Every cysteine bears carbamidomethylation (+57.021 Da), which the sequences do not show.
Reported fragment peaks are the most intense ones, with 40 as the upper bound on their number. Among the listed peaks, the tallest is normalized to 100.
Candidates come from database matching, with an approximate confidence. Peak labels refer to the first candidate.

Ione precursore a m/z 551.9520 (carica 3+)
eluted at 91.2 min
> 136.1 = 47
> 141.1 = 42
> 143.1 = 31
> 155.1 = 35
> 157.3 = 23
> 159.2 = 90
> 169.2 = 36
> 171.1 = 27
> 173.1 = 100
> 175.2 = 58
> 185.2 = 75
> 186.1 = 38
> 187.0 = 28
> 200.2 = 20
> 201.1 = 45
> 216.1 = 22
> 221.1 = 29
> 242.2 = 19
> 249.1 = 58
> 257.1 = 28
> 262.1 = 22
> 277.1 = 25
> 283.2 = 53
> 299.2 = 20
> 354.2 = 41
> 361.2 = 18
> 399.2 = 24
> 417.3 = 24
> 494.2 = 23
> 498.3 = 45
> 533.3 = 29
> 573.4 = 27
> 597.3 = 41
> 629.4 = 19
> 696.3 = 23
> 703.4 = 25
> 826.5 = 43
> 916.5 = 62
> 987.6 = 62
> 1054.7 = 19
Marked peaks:
a2	173.1
imm W	159.2
y7	916.5
y8	987.6
y1	175.2
imm Y	136.1
y3	498.3
b2	201.1
y4	597.3
y5	696.3
y8^2	494.2
y4^2	299.2
b5^2	242.2
y2	361.2
Top hit: AEPANALAGYVVHWR
Chance of being right: 99%
Chemical formula: C76H112N22O20 | Calculated mass: 1652.8423 Da | Precursor mass error: -4.9 ppm | Matched intensity: 44% | Bonds covered: 9 of 14 | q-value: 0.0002 | Protein's organism: Prymnesium parvum | Observed mass: 1652.834 Da

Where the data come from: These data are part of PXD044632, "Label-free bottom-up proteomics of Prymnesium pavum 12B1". The origin of the sample is Prymnesium parvum. Recorded for this sample: strain: 12B1; material: lyophilized cell pellet; extract: tryptic peptides (urea/SDS lysate). The protein sample was treated with trypsin for digestion. MS2 spectra: HCD, acquired on Orbitrap Fusion. Fragment tolerance: 0.5 m/z.